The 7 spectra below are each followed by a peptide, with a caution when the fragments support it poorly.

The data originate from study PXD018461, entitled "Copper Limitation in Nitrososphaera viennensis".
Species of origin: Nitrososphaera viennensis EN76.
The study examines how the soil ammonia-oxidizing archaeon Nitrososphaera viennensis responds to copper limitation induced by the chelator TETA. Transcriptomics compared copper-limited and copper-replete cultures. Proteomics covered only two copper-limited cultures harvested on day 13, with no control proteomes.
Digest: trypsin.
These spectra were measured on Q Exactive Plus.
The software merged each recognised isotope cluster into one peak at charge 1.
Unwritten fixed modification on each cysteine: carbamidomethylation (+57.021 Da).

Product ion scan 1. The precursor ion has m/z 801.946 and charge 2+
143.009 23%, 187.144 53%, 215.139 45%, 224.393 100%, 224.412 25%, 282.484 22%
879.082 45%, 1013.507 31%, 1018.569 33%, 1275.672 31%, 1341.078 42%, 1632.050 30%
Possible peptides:
  TLLEQIFNEILNR [fairly high]
Molecular formula: C72H119N19O22
Backbone bonds with an ion: 3 of 12
Taxon: Nitrososphaera viennensis
Order taken from the database: T1-L2, E4-Q5, I6-R13
Assigned peaks: 187.144 = a_2; 215.139 = b_2; 1018.569 = y_8; 1275.672 = y_10

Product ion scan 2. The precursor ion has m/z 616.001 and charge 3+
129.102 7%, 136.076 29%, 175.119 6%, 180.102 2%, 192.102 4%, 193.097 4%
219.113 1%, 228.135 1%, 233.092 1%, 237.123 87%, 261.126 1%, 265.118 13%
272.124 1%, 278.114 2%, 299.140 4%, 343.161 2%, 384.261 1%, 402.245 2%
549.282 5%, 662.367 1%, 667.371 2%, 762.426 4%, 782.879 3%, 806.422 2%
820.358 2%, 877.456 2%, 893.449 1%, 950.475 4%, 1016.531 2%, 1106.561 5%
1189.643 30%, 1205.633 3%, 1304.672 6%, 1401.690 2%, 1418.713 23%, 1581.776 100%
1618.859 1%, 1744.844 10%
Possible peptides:
  AGVDAVKVGVGSGSICITR [fairly high]
Molecular formula: C77H136N24O26S
Backbone bonds with an ion: 11 of 18
Taxon: Nitrososphaera viennensis
Order taken from the database: A1-V3, A5-V6, G9-V10, G13-S14, C16-T18
Assigned peaks: 175.119 = y_1; 1106.561 = y_11; 549.282 = y_4; 950.475 = y_9; 1205.633 = y_12; 806.422 = y_7; 343.161 = b_4; 667.371 = y_13^2; 1618.859 = y_16; 228.135 = b_3; 662.367 = y_5; 893.449 = y_8

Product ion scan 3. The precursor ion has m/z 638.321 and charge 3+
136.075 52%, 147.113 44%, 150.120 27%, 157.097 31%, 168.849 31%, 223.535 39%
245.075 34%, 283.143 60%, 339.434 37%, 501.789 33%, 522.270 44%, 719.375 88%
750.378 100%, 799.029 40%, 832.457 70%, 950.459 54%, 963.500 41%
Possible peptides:
  HALEAIDEAMLAQMIEK [fairly high]
Molecular formula: C82H137N21O27S2
Backbone bonds with an ion: 6 of 16
Taxon: Nitrososphaera viennensis
Order taken from the database: H1-A5, I6-D7, E8-A9, A12-E16
Assigned peaks: 750.378 = b_7; 719.375 = y_6; 832.457 = y_7; 950.459 = b_9; 147.113 = y_1; 522.270 = b_5; 963.500 = y_8; 245.075 = int. DE

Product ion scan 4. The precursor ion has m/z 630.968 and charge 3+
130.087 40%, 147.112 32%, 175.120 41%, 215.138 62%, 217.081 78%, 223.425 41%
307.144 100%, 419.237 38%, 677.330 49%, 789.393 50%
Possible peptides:
  SEIVRADNDDVADAICK [fairly high]
Molecular formula: C76H127N23O31S
Backbone bonds with an ion: 4 of 16
Taxon: Nitrososphaera viennensis
Order taken from the database: S1-E2, I3-V11, A12-I15
Assigned peaks: 307.144 = y_2; 217.081 = b_2; 677.330 = y_6; 130.087 = y_1-NH3; 147.112 = y_1

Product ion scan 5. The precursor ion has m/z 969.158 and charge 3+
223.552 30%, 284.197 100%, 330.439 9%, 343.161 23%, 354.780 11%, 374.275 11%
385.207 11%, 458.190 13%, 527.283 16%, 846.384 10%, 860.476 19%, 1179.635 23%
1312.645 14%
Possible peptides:
  ALVAGDVDAVVMDDVAGQGYVGKDADKVK [low]
Assigned peaks: 284.197 = b_3; 343.161 = int. VAGD; 1179.635 = y_11; 860.476 = y_8; 527.283 = b_6; 374.275 = y_3; 385.207 = int. VDAV

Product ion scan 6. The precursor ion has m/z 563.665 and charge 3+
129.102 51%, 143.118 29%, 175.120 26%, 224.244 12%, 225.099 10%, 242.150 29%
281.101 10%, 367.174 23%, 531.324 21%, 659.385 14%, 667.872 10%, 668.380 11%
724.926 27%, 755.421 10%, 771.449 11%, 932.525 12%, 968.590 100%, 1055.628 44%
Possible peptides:
  AGIIAAHSPIVQEVKR [fairly high]
Molecular formula: C75H129N23O21
Backbone bonds with an ion: 6 of 15
Taxon: Nitrososphaera viennensis
Order taken from the database: A1-I3, I4-H7, P9-V11, E13-K15
Assigned peaks: 968.590 = y_8; 1055.628 = y_9; 242.150 = b_3; 175.120 = y_1; 367.174 = int. AAHS; 531.324 = y_4; 659.385 = y_5; 225.099 = int. HS

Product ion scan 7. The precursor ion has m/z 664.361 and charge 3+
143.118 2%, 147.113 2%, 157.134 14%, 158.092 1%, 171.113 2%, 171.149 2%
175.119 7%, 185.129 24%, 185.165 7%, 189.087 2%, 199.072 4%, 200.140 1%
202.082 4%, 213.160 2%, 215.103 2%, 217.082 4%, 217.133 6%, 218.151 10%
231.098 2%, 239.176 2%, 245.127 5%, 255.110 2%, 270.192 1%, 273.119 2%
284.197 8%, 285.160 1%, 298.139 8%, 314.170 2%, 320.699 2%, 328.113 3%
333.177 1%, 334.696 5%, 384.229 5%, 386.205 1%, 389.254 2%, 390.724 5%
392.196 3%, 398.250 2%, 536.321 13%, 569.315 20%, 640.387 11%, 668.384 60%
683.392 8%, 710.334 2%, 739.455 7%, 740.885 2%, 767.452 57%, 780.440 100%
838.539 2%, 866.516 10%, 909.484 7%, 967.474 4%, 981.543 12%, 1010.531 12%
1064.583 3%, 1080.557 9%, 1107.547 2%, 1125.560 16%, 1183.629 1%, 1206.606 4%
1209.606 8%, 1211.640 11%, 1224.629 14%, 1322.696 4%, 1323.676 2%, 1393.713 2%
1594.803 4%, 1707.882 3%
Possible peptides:
  RLQGNVVVDTEPFFLTR [high]
Molecular formula: C90H143N25O26
Backbone bonds with an ion: 13 of 16
Taxon: Nitrososphaera viennensis
Order taken from the database: R1-L2, G4-N5, L15-T16
Assigned peaks: 780.440 = y_6; 668.384 = b_6; 767.452 = b_7; 569.315 = b_5; 1125.560 = y_9; 1224.629 = y_10; 536.321 = y_4; 981.543 = b_9; 1010.531 = y_8; 1211.640 = b_11; 640.387 = a_6; 866.516 = b_8; 683.392 = y_5; 175.119 = y_1; 739.455 = a_7; 909.484 = y_7; 217.133 = int. PF-CO; 390.724 = y_6^2; 334.696 = b_6^2; 384.229 = b_7^2; 245.127 = int. PF; 199.072 = int. DT-H2O; 1206.606 = y_10-H2O; 217.082 = int. DT; 1064.583 = b_10-H2O; 392.196 = int. PFF; 1107.547 = y_9-H2O; 215.103 = int. VD; 314.170 = int. VVD; 398.250 = b_3; 389.254 = y_3; 231.098 = int. TE; 189.087 = int. DT-CO; 285.160 = b_5^2; 270.192 = b_2; 158.092 = y_1-NH3